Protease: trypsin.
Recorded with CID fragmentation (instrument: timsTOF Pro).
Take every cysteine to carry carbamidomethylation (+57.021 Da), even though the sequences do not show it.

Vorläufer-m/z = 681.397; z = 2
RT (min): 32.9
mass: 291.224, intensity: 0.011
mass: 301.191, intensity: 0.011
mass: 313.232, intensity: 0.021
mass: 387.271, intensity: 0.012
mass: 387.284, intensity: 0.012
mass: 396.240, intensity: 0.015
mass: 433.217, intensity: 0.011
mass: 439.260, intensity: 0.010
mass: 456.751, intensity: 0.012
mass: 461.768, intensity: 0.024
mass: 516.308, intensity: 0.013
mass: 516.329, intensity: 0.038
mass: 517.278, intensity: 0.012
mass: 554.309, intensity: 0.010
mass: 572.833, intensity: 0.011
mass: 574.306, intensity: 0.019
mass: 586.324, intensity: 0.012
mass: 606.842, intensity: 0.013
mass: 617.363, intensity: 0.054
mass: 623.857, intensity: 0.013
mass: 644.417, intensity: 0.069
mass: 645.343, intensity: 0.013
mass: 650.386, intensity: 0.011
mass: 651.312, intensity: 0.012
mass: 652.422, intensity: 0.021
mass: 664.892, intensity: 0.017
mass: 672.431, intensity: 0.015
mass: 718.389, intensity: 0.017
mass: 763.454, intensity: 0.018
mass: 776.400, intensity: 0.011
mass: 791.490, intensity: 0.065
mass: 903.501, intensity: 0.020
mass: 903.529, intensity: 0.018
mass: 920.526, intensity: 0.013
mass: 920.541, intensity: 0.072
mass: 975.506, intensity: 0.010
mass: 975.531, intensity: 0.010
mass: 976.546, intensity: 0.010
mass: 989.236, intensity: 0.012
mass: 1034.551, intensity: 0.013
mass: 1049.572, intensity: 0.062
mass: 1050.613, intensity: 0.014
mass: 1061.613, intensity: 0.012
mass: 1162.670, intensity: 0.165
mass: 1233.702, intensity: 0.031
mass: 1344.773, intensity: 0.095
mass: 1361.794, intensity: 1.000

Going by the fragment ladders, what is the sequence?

Precursor m/z 681.397 at 2+ works out to 1360.779 Da neutral mass.

With water plus a proton (19.018) as the starting point, the y ladder from the C-terminus reads:
y(n) 387.271: +368.253 = a gap, left open
y(n) 516.308: +129.037 = E
y(n) 644.417: +128.109 = K
y(n) 791.490: +147.073 = F
y(n) 920.526: +129.036 = E
y(n) 1049.572: +129.046 = E
y(n) 1162.670: +113.098 = L/I
y(n) 1233.702: +71.032 = A
Whole peptide (MH+) minus the last y ion: 128.08 = K

Series: b; read from: N-terminus; start: a proton (1.007):
b(n) 313.232: +312.225 = a gap, left open
b(n) 718.389: +405.157 = a gap, left open

These singly charged ions give only part of the sequence: KALEEFKE{368.253}. L is written for L/I.

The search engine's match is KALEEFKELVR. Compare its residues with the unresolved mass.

LVR accounts for the 368.253 gap (calc. 368.254).
Whole peptide: calculated 1360.771 Da, measured 1360.779.

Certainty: secure
Peak identities: y3 387.271, y4 516.308, y5 644.417, y6 791.490, y6^2 396.240, y7 920.526, y8 1049.572, y9 1162.670, y10 1233.702, y10^2 617.363, b3 313.232, b6 718.389, b8 975.506, y7-NH3 903.501, y9-H2O^2 572.833, parent 1361.794